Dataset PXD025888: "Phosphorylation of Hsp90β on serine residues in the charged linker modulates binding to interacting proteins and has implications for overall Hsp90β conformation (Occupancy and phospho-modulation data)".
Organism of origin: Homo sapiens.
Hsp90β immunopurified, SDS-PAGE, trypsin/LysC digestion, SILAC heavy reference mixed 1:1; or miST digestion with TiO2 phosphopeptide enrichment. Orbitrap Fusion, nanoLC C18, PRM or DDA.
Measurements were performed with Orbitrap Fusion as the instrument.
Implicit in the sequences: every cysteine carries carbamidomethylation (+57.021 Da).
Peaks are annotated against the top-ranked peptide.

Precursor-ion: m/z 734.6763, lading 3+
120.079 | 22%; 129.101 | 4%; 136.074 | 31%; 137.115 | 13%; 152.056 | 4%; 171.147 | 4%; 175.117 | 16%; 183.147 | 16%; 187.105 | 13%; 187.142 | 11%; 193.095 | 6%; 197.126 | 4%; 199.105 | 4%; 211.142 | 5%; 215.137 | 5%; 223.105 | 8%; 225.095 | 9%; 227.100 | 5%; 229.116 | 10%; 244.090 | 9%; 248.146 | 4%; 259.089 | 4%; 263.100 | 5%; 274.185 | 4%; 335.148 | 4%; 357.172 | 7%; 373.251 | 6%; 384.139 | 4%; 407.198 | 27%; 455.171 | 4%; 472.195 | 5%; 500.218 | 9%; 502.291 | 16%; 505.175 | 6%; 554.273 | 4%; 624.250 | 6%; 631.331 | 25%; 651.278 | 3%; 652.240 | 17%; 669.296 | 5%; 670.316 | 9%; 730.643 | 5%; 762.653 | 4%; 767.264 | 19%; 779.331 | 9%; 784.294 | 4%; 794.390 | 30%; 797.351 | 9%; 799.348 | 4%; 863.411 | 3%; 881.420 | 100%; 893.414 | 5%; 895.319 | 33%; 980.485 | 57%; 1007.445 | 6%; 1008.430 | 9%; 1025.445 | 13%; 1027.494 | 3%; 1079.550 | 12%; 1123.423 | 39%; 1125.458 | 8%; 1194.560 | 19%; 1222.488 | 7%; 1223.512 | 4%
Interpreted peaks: 175.117 is y1 | 274.185 is y2 | 373.251 is y3 | 502.291 is y4 | 631.331 is y5 | 794.390 is y6 | 881.420 is y7 | 980.485 is y8 | 1079.550 is y9 | 1194.560 is y10 | 225.095 is b2 | 505.175 is b4 | 652.240 is b5 | 767.264 is b6 | 384.139 is b6++ | 895.319 is b7 | 1123.423 is b9 | 1222.488 is b10 | 863.411 is y7-H2O | 407.198 is b4-H3PO4 | 244.090 is b4-H2O++ | 554.273 is b5-H3PO4 | 669.296 is b6-H3PO4 | 335.148 is b6-H3PO4++ | 797.351 is b7-H3PO4 | 1025.445 is b9-H3PO4 | 624.250 is a5 | 187.105 is internal VS | 229.116 is internal LD | 259.089 is internal EE | 263.100 is internal FD | 357.172 is internal DQL | 472.195 is internal DQLD | 120.079 is immonium F | 136.074 is immonium Y | 1223.512 is b10 isotope
Possible peptides:
1. HSS(+79.97)IFDQLDVVSYEEVVR [85%]
2. HS(+79.97)SIFDQLDVVSYEEVVR [10%]
The fragments leave the site open.
Calculated monoisotopic mass: 2201.0042 Da | Matched intensity: 77% | Species: Homo sapiens | Order not shown by the fragments: H1-S2, S3-I4